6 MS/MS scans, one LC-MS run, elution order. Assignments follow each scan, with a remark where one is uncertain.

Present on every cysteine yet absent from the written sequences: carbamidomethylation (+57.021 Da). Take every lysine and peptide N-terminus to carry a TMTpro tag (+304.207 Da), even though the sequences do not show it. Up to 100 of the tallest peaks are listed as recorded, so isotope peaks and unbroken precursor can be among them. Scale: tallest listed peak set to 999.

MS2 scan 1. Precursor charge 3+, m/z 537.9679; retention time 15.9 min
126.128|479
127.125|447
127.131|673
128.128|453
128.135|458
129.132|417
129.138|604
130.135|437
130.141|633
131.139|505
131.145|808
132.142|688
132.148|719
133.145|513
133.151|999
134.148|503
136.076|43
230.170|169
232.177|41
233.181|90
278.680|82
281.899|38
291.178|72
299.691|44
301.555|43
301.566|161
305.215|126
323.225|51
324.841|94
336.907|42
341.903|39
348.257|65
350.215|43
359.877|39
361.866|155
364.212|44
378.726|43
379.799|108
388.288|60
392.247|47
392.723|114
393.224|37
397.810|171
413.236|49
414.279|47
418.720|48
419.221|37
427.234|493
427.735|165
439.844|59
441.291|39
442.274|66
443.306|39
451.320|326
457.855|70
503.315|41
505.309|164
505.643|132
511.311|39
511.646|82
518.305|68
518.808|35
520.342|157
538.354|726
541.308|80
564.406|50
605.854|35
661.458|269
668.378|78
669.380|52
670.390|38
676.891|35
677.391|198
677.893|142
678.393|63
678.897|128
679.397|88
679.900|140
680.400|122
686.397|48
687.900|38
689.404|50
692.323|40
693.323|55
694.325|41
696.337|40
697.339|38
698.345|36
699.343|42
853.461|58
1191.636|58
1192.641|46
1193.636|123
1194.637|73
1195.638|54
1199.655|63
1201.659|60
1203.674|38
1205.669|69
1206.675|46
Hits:
  HREGS[Phospho]PLK | 99%
Modified residues: phosphorylation on S5 | Calculated monoisotopic mass: 1610.8791 Da | Precursor mass error: +1.7 ppm | Intensity explained: 68% | Neutral mass: 1610.882 Da | Order not shown by the fragments: none
Peak labels: 126.128 tag reporter, 127.125 tag reporter, 127.131 tag reporter, 128.128 tag reporter, 128.135 tag reporter, 129.132 tag reporter, 129.138 tag reporter, 130.135 tag reporter, 130.141 tag reporter, 131.139 tag reporter, 131.145 tag reporter, 132.142 tag reporter, 132.148 tag reporter, 133.145 tag reporter, 133.151 tag reporter, 134.148 tag reporter, 291.178 b2-NH3(2+), 299.691 b2(2+), 305.215 cleaved tag, 364.212 b3(2+), 392.723 b4(2+), 393.224 b4(2+) isotope, 414.279 a1, 427.234 b5-H3PO4(2+), 427.735 b5-H3PO4(2+) isotope, 442.274 b1, 451.320 y1, 505.309 prec-H3PO4(3+), 505.643 prec-H3PO4(3+) isotope, 564.406 y2, 661.458 y3, 853.461 b5-H3PO4

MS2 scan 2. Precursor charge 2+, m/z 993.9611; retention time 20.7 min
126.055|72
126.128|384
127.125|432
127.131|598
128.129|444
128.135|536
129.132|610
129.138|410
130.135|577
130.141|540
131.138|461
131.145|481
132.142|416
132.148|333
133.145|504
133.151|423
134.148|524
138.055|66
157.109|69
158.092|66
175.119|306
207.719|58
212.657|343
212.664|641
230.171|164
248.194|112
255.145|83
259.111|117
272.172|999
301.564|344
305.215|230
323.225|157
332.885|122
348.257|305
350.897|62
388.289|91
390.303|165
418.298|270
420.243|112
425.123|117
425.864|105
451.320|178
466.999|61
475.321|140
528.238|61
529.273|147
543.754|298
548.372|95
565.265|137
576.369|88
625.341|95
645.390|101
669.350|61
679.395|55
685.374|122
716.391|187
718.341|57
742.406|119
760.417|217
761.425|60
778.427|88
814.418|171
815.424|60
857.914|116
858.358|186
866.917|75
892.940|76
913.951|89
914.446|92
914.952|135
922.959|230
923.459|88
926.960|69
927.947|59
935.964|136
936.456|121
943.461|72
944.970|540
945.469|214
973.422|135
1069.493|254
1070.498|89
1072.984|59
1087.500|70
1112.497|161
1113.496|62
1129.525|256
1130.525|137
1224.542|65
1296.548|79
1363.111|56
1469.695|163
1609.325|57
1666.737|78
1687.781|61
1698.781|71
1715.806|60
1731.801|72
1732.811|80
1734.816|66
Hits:
  LGTS[Phospho]DGEEERQEPR | 98%
Modified residues: phosphorylation on S4 | Calculated monoisotopic mass: 1985.9016 Da | Precursor mass error: +3.0 ppm | Intensity explained: 64% | Neutral mass: 1985.908 Da | Order not shown by the fragments: S4-D5, G6-E7, Q11-E12
Peak labels: 126.128 tag reporter, 127.125 tag reporter, 127.131 tag reporter, 128.129 tag reporter, 128.135 tag reporter, 129.132 tag reporter, 129.138 tag reporter, 130.135 tag reporter, 130.141 tag reporter, 131.138 tag reporter, 131.145 tag reporter, 132.142 tag reporter, 132.148 tag reporter, 133.145 tag reporter, 133.151 tag reporter, 134.148 tag reporter, 157.109 y1-H2O, 158.092 y1-NH3, 175.119 y1, 255.145 y2-NH3, 272.172 y2, 305.215 cleaved tag, 390.303 a1, 418.298 b1, 475.321 b2, 528.238 y8-NH3(2+), 529.273 y4, 548.372 a3, 565.265 y9(2+), 576.369 b3, 645.390 b4-H3PO4, 685.374 y5, 760.417 b5-H3PO4, 761.425 b5-H3PO4 isotope, 814.418 y6, 815.424 y6 isotope, 857.914 b13-H3PO4(2+), 943.461 y7, 944.970 prec-H3PO4(2+), 945.469 prec-H3PO4(2+) isotope, 1112.497 y9-NH3, 1113.496 y9-NH3 isotope, 1129.525 y9, 1130.525 y9 isotope

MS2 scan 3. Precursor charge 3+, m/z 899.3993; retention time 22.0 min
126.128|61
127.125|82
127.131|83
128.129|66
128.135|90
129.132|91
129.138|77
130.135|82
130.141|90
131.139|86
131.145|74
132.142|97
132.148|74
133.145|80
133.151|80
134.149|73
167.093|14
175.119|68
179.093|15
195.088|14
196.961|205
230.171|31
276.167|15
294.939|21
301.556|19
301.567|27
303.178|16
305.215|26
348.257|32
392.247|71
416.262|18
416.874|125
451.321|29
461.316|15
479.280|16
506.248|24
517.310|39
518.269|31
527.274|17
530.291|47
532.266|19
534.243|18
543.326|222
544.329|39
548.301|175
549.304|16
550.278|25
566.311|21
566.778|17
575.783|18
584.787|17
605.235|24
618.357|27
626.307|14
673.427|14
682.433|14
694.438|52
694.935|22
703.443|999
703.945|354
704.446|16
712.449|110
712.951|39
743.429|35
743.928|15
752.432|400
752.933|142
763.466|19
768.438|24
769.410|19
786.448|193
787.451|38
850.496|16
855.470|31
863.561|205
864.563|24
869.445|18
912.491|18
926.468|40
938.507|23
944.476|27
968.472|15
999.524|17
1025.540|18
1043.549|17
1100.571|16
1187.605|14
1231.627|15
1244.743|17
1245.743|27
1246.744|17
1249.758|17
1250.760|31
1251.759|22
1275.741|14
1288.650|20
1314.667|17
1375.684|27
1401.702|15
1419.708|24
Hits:
  SSS[Phospho]PGAGGGHSTSTSTS[Phospho]PATTLQR | 85%
  SSSPGAGGGHS[Phospho]TSTSTS[Phospho]PATTLQR | 5%
Modified residues: phosphorylation on S3 and phosphorylation on S17 | Calculated monoisotopic mass: 2695.1812 Da | Precursor mass error: -1.9 ppm | Intensity explained: 35% | Neutral mass: 2695.176 Da | Order not shown by the fragments: S3-S17, P18-A19
Peak labels, assuming the first: 126.128 tag reporter, 127.125 tag reporter, 127.131 tag reporter, 128.129 tag reporter, 128.135 tag reporter, 129.132 tag reporter, 129.138 tag reporter, 130.135 tag reporter, 130.141 tag reporter, 131.139 tag reporter, 131.145 tag reporter, 132.142 tag reporter, 132.148 tag reporter, 133.145 tag reporter, 133.151 tag reporter, 134.149 tag reporter, 175.119 y1, 303.178 y2, 305.215 cleaved tag, 392.247 b1, 416.262 y3, 479.280 b2, 517.310 y4, 548.301 b3-H3PO4, 549.304 b3-H3PO4 isotope, 584.787 b11-H3PO4(2+), 618.357 y5, 768.438 y7-H2O, 786.448 y7, 787.451 y7 isotope, 855.470 y8-H3PO4, 944.476 b9-H3PO4, 1043.549 y10-H3PO4, 1231.627 y12-H3PO4, 1419.708 y14-H3PO4

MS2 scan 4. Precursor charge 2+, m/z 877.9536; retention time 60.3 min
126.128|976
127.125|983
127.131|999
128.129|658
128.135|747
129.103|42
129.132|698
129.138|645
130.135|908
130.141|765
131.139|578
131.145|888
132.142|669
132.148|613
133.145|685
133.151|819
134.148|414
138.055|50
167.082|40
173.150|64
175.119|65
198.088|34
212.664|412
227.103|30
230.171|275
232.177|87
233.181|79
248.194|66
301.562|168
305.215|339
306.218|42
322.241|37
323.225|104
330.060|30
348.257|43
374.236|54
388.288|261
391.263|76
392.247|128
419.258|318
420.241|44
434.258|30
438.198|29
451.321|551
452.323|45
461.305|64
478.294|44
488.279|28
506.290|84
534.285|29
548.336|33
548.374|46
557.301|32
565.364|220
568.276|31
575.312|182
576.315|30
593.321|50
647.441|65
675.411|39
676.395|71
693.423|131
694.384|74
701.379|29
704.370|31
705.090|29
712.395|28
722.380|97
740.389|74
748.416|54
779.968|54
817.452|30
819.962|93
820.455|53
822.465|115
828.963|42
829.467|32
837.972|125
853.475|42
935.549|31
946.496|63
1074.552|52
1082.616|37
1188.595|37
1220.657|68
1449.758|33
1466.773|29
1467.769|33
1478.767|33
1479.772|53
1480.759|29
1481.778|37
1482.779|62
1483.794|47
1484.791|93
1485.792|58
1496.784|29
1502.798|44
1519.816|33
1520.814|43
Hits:
  NSS[Phospho]FLEQNK | 98%
Modified residues: phosphorylation on S3 | Calculated monoisotopic mass: 1753.8897 Da | Precursor mass error: +1.7 ppm | Intensity explained: 78% | Neutral mass: 1753.893 Da | Order not shown by the fragments: none
Peak labels: 126.128 tag reporter, 127.125 tag reporter, 127.131 tag reporter, 128.129 tag reporter, 128.135 tag reporter, 129.132 tag reporter, 129.138 tag reporter, 130.135 tag reporter, 130.141 tag reporter, 131.139 tag reporter, 131.145 tag reporter, 132.142 tag reporter, 132.148 tag reporter, 133.145 tag reporter, 133.151 tag reporter, 134.148 tag reporter, 305.215 cleaved tag, 306.218 cleaved tag isotope, 391.263 a1, 419.258 b1, 451.321 y1, 452.323 y1 isotope, 478.294 a2, 488.279 b2-H2O, 506.290 b2, 548.336 y2-NH3, 565.364 y2, 575.312 b3-H3PO4, 576.315 b3-H3PO4 isotope, 675.411 y3-H2O, 676.395 y3-NH3, 693.423 y3, 722.380 b4-H3PO4, 822.465 y4, 828.963 prec-H3PO4(2+), 829.467 prec-H3PO4(2+) isotope, 935.549 y5, 1082.616 y6

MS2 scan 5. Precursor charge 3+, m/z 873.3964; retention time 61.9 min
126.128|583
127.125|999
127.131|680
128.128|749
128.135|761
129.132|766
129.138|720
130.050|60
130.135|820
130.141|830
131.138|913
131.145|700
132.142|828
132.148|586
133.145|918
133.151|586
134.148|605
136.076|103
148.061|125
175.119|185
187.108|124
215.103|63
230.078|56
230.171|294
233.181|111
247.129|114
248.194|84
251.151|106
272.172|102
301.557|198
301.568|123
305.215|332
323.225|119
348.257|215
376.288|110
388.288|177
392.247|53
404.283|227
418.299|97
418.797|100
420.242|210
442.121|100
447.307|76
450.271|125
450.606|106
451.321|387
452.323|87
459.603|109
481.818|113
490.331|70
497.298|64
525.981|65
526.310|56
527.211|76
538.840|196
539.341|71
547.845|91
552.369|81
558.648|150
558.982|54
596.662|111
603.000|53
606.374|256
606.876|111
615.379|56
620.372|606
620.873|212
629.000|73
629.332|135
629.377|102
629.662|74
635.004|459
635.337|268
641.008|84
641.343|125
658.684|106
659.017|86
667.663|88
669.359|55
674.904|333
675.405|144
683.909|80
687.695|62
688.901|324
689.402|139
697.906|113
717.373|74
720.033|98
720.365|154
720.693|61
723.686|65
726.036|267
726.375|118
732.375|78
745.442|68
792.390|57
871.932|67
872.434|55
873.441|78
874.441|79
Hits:
  VKGS[Phospho]NYHLS[Phospho]DNDASDVE | 65%
  VKGS[Phospho]NYHLSDNDAS[Phospho]DVE | 35%
Neutral mass: 2617.167 Da
Peak labels, assuming the first: 126.128 tag reporter, 127.125 tag reporter, 127.131 tag reporter, 128.128 tag reporter, 128.135 tag reporter, 129.132 tag reporter, 129.138 tag reporter, 130.050 y1-H2O, 130.135 tag reporter, 130.141 tag reporter, 131.138 tag reporter, 131.145 tag reporter, 132.142 tag reporter, 132.148 tag reporter, 133.145 tag reporter, 133.151 tag reporter, 134.148 tag reporter, 136.076 Imm-Y, 148.061 y1, 247.129 y2, 305.215 cleaved tag, 376.288 a1, 404.283 b1, 418.797 b2(2+), 447.307 b3(2+), 481.818 b4-H3PO4(2+), 538.840 b5-H3PO4(2+), 539.341 b5-H3PO4(2+) isotope, 620.372 b6-H3PO4(2+), 620.873 b6-H3PO4(2+) isotope, 669.359 b6(2+), 688.901 b7-H3PO4(2+), 689.402 b7-H3PO4(2+) isotope, 745.442 b8-H3PO4(2+)

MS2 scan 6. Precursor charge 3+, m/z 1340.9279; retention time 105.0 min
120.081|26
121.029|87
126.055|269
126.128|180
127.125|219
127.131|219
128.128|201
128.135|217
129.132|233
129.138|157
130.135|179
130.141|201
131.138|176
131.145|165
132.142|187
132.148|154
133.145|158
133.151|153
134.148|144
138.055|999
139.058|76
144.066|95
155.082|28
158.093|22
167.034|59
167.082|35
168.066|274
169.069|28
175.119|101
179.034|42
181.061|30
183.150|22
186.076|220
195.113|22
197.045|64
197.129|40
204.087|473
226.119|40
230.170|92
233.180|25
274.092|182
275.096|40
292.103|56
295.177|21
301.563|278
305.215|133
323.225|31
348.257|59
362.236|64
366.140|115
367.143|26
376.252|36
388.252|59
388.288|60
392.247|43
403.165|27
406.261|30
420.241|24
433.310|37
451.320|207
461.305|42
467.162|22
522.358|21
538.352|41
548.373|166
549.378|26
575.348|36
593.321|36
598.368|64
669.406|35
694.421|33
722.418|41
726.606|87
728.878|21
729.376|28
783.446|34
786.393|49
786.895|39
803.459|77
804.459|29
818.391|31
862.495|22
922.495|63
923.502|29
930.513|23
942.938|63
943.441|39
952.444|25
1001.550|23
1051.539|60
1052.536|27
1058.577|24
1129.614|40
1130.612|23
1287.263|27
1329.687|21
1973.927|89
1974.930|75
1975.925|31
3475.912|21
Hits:
  GVNFAEEPMRS[Phospho]DSENGEEEEAAEAGAFNAPVINR | 45%
  GVNFAEEPMRSDS[Phospho]ENGEEEEAAEAGAFNAPVINR | 45%
Neutral mass: 4019.762 Da
Peak labels, assuming the first: 120.081 Imm-F, 126.128 tag reporter, 127.125 tag reporter, 127.131 tag reporter, 128.128 tag reporter, 128.135 tag reporter, 129.132 tag reporter, 129.138 tag reporter, 130.135 tag reporter, 130.141 tag reporter, 131.138 tag reporter, 131.145 tag reporter, 132.142 tag reporter, 132.148 tag reporter, 133.145 tag reporter, 133.151 tag reporter, 134.148 tag reporter, 158.093 y1-NH3, 175.119 y1, 305.215 cleaved tag, 362.236 b1, 433.310 a2, 461.305 b2, 575.348 b3, 598.368 y5, 669.406 y6, 694.421 a4, 722.418 b4, 783.446 y7, 922.495 b6, 923.502 b6 isotope, 930.513 y8, 1001.550 y9, 1051.539 b7, 1052.536 b7 isotope, 1058.577 y10, 1129.614 y11, 1130.612 y11 isotope, 1329.687 y13, 1973.927 y19, 1974.930 y19 isotope, 1975.925 y19 2nd isotope

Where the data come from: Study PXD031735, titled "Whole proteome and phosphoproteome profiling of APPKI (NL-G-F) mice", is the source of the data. The sample was prepared from Mus musculus. Brain proteome and phosphoproteome of APP knock-in (NL-G-F) mice were profiled with TMT labelling and compared with wild type controls to understand molecular changes in amyloid pathology. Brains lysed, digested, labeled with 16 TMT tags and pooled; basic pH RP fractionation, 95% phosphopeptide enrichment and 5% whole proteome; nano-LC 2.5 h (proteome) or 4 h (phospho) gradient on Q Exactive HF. Sample conditions: material: brain. Proteolysis was carried out with trypsin. The fragmentation method was HCD, and the measurements were made on Q Exactive HF.